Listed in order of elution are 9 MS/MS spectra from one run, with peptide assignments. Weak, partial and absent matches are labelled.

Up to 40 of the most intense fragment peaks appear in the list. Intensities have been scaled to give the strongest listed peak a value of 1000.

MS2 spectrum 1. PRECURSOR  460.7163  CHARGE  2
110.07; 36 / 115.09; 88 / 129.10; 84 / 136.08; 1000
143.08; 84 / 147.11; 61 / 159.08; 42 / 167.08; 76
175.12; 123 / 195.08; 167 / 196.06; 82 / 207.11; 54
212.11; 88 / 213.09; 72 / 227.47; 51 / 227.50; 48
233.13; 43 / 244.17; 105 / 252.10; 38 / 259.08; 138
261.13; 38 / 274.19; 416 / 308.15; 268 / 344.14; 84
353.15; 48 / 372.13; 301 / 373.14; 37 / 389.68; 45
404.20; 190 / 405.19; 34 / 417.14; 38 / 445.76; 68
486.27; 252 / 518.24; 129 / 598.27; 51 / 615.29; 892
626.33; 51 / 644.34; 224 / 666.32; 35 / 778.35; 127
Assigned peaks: y1+ 147.11 | y2+ 244.17 | y3+ 404.20 | y4+ 518.24 | y5+ 615.29 | y5++ 308.15 | y6+ 778.35 | y6++ 389.68 | b2+ 143.08 | y1-H2O+ 129.10 | y5-NH3+ 598.27 | a2+ 115.09 | int. YP-CO 233.13 | int. YP 261.13 | int. PNC(cam) 372.13 | immonium Y 136.08
Peptide call: AAYPNC(cam)PK, probable
Chemical formula: C40H61N11O12S
Error: -4.5 ppm
Precursor neutral mass: 919.418 Da

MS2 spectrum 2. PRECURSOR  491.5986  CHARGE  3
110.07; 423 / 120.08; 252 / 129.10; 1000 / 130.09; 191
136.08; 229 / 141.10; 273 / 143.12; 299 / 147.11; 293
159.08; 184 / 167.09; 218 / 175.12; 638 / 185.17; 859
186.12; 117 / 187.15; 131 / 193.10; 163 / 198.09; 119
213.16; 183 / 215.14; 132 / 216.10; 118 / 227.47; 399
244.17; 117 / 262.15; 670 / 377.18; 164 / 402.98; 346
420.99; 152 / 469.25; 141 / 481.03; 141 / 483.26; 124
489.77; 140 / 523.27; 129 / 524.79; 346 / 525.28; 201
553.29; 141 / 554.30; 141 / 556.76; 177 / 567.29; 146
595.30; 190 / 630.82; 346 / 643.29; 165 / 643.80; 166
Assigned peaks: y1+ 175.12 | y2+ 262.15 | y3+ 377.18 | y9++ 523.27 | y11++ 595.30 | y12++ 630.82 | b2+ 213.16 | a2+ 185.17 | int. AGS-H2O 198.09 | int. AGS 216.10
Peptide call: VIAGSANNQLKDSR, probable
Chemical formula: C60H105N21O22
Error: -0.2 ppm
Precursor neutral mass: 1471.774 Da

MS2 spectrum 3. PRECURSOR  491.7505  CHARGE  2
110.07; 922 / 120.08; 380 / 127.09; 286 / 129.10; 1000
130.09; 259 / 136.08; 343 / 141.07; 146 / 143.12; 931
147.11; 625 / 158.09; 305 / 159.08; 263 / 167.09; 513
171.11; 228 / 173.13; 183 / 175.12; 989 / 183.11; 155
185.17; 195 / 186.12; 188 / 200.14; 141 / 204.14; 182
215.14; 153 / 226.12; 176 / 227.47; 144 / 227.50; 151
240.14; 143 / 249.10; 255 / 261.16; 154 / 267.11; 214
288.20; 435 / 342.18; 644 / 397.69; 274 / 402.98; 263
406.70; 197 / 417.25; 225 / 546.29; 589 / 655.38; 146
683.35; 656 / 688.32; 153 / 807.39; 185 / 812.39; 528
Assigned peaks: y1+ 175.12 | y2+ 288.20 | y3+ 417.25 | y4+ 546.29 | y5+ 683.35 | y5++ 342.18 | y6+ 812.39 | y6++ 406.70 | b2+ 171.11 | y1-NH3+ 158.09 | y6-H2O++ 397.69 | a2+ 143.12 | int. EH-H2O 249.10 | int. EH 267.11 | immonium H 110.07
Peptide call: GLEHEELR, probable
Chemical formula: C41H67N13O15
Error: -1.5 ppm
Precursor neutral mass: 981.486 Da

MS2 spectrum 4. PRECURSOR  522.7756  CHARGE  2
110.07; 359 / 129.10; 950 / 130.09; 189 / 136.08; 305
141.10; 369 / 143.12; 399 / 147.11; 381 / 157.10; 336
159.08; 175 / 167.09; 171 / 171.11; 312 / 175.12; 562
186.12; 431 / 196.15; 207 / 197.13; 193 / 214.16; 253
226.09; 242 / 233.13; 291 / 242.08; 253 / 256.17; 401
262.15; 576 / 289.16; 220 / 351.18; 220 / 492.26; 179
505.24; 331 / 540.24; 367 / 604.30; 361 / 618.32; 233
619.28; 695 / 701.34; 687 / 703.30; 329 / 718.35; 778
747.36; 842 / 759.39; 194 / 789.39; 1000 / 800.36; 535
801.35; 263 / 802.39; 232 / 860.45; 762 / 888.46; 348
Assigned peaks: y1+ 175.12 | y2+ 289.16 | y4+ 505.24 | y5+ 619.28 | y6+ 718.35 | y7+ 789.39 | y8+ 888.46 | b2+ 157.10 | b3+ 256.17 | a2+ 129.10
Peptide call: GVVAVNSENR, secure
Chemical formula: C42H73N15O16
Error: +0.6 ppm
Precursor neutral mass: 1043.537 Da

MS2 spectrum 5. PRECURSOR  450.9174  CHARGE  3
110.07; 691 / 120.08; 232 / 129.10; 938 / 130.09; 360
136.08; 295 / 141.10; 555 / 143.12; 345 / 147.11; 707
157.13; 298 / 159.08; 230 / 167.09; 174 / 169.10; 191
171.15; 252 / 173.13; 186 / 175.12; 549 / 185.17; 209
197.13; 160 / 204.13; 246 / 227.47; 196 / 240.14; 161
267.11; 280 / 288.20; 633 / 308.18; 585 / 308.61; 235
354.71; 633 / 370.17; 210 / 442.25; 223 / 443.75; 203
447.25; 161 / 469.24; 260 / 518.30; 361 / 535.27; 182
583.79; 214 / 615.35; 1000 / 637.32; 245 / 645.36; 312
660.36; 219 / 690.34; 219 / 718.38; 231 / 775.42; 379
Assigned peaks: y1+ 147.11 | y4+ 447.25 | y5+ 518.30 | y6+ 615.35 | y6++ 308.18 | b2+ 267.11 | b5+ 637.32 | y1-H2O+ 129.10 | y1-NH3+ 130.09 | b6-H2O+ 718.38 | b8-H2O++ 443.75 | int. PASN 370.17 | int. PASNV 469.24 | immonium H 110.07
Peptide call: HEKLEVPASNVK, probable
Chemical formula: C59H99N17O19
Error: +0.0 ppm
Precursor neutral mass: 1349.730 Da

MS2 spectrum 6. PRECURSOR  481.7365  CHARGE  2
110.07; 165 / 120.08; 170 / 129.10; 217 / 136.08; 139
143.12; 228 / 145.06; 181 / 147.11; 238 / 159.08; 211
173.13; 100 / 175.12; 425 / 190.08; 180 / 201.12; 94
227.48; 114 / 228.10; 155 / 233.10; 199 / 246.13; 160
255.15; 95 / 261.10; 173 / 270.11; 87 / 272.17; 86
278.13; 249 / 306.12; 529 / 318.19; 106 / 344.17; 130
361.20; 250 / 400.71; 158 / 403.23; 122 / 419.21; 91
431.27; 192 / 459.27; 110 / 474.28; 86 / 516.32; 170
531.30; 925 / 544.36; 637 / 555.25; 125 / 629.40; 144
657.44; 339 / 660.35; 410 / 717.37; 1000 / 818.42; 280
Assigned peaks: y1+ 175.12 | y2+ 361.20 | y3+ 474.28 | y4+ 531.30 | y5+ 660.35 | y6+ 717.37 | y7+ 818.42 | b2+ 145.06 | y2-NH3+ 344.17 | y7-H2O++ 400.71 | int. TG 159.08
Peptide call: GSTGEGIWR, secure
Chemical formula: C41H63N13O14
Error: -3.4 ppm
Precursor neutral mass: 961.458 Da

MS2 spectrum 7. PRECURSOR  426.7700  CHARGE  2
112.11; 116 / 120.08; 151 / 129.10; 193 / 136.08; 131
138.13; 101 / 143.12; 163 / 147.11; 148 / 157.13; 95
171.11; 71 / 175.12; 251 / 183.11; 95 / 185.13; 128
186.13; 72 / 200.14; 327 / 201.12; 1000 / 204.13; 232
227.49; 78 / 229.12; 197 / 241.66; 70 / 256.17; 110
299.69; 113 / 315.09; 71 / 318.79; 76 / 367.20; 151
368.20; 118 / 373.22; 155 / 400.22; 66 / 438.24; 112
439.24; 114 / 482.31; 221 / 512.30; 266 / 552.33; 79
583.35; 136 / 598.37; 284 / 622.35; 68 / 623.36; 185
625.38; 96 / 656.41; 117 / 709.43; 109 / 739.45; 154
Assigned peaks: y1+ 175.12 | y4+ 482.31 | y4++ 241.66 | y5+ 583.35 | y7+ 739.45 | b2+ 171.11 | a2+ 143.12
Peptide call: LGVTPPLR, probable
Chemical formula: C39H69N11O10
Error: +3.0 ppm
Precursor neutral mass: 851.525 Da

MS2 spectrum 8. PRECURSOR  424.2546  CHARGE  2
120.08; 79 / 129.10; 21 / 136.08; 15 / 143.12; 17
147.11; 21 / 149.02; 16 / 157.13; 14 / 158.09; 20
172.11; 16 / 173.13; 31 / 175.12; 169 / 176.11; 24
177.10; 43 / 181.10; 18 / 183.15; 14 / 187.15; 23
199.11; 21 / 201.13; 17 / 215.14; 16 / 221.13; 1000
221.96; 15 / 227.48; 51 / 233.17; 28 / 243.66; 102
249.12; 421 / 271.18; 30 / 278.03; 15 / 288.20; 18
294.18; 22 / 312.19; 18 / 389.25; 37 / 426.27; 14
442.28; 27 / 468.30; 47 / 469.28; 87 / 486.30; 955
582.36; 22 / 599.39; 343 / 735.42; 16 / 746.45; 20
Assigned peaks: y1+ 175.12 | y2+ 288.20 | y3+ 389.25 | y4+ 486.30 | y4++ 243.66 | y5+ 599.39 | y6+ 746.45 | b2+ 249.12 | y1-NH3+ 158.09 | y2-NH3+ 271.18 | y4-H2O+ 468.30 | y4-NH3+ 469.28 | y5-NH3+ 582.36 | a2+ 221.13 | int. PT-H2O 181.10 | int. TL-CO 187.15 | int. PT 199.11 | int. TL 215.14 | int. IPT-H2O 294.18 | int. IPT 312.19 | immonium F 120.08
Peptide call: TFIPTLR, probable
Chemical formula: C40H66N10O10
Error: -2.0 ppm
Precursor neutral mass: 846.495 Da

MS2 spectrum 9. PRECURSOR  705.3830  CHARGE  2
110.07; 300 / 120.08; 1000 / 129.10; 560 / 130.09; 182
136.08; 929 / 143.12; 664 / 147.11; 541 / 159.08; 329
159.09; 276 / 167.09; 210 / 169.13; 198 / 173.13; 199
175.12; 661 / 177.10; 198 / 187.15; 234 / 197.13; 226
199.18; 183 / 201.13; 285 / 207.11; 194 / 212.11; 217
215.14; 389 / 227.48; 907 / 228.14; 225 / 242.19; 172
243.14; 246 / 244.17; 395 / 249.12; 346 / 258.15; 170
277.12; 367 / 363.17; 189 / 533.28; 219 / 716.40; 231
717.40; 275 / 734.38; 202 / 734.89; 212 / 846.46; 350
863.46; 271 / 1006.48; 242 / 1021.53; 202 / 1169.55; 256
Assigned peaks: y1+ 147.11 | y6+ 716.40 | y7+ 863.46 | b3+ 363.17 | y1-H2O+ 129.10 | y1-NH3+ 130.09 | y2-NH3+ 258.15 | a2+ 207.11 | immonium F 120.08 | immonium Y 136.08
Peptide call: YAQALFELAQQK, uncertain
Precursor neutral mass: 1408.751 Da

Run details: Digestion of the proteins employed trypsin. Instrument: Q Exactive HF (fragmentation by HCD).